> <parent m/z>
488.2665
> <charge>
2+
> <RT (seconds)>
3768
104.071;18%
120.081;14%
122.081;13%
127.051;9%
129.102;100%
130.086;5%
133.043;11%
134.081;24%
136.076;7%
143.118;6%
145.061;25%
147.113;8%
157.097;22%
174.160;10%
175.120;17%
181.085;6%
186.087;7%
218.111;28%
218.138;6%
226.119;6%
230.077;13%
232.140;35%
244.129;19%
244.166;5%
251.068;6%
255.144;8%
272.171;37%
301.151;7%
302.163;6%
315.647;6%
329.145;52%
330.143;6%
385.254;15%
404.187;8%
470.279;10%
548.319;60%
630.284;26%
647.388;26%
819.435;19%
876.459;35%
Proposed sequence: VGD(cam)VYIPR
Certainty: 80%
Lower-ranked matches: (cam)-VGDVYIPR 10%
Precursor neutral mass: 974.518 Da
Fragment matches (first sequence): 129.10 [a2], 136.08 [Y immonium], 157.10 [b2], 175.12 [y1], 230.08 [internal-GD(cam)], 255.14 [y2-NH3], 272.17 [y2], 301.15 [a3], 329.15 [b3], 385.25 [y3], 548.32 [y4], 647.39 [y5], 819.44 [y6], 876.46 [y7]

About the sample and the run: The sample derives from Homo sapiens. Conditions of this sample: material: induced regulatory CD4+ T cells; treatment: UV crosslinking; extract: oligo-dT RNA interactome capture eluate, RNase treated. Enzyme used for proteolysis: trypsin. These are HCD spectra acquired on Q Exactive HF.